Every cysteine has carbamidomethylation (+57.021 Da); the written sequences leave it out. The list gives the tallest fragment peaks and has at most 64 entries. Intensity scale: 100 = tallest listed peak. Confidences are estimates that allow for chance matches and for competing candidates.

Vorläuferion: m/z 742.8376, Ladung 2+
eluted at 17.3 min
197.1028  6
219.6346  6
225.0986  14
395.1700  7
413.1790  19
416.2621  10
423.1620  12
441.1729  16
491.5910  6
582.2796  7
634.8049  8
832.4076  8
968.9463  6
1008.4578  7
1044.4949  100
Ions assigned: a4 = 413.1790; b4-H2O = 423.1620; b4 = 441.1729; y8 = 1044.4949
Top candidate: NDPNYKEAYENK
Conf.: 0.60
Other possibilities: none found
Observed mass: 1483.661 Da

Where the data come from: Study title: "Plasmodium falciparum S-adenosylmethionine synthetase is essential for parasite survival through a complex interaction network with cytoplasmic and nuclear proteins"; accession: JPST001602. Conditions of this sample: organism: Plasmodium falciparum; strain: NF54; extract: streptavidin pull-down of biotinylated proteins; method: nanoLC-MS/MS Orbitrap Exploris 480 DDA positive mode. Digestion of the proteins employed trypsin. Fragmented by HCD.